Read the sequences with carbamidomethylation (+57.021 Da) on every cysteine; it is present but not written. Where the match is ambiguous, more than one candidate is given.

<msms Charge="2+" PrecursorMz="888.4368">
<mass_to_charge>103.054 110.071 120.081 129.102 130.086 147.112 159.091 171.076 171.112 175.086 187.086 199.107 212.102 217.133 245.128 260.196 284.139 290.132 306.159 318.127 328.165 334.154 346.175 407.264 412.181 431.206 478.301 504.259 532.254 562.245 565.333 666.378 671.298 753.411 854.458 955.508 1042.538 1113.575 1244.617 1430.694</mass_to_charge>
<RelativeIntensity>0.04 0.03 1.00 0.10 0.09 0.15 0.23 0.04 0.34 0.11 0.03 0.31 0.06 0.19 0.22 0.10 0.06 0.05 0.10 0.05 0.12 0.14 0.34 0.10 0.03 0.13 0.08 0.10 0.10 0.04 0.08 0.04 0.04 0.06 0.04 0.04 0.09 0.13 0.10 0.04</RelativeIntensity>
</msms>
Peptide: TPFWMASTTSTSAFLK
Match probability: 0.99
Competing matches: none found
Modified residues: none | Chemical formula: C82H122N18O24S | Monoisotopic mass: 1774.8600 Da | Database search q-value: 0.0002 | Source protein: Alpha-1B-glycoprotein (A1bg, Q9EPH1) | Species: Rattus norvegicus | Measured neutral mass: 1774.859 Da | Order not fixed by the main ion series: T1-P2
Ion assignments: 120.081 imm F, 129.102 y(1)-H2O+, 130.086 y(1)-NH3+, 147.112 y(1)+, 159.091 imm W, 171.112 a(2)+, 199.107 b(2)+, 217.133 int. PF-CO, 245.128 int. PF, 260.196 y(2)+, 290.132 int. STT, 306.159 int. FW-CO, 318.127 int. WM, 328.165 b(3)-H2O+, 334.154 int. FW, 346.175 b(3)+, 407.264 y(3)+, 431.206 int. PFW, 478.301 y(4)+, 504.259 a(4)+, 532.254 b(4)+, 562.245 int. PFWM, 565.333 y(5)+, 666.378 y(6)+, 753.411 y(7)+, 854.458 y(8)+, 955.508 y(9)+, 1042.538 y(10)+, 1113.575 y(11)+, 1244.617 y(12)+, 1430.694 y(13)+

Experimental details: The analysed material came from Rattus norvegicus. Recorded for this sample: method: nanoLC-MS/MS, data-dependent acquisition, label-free. Digestion enzyme: trypsin.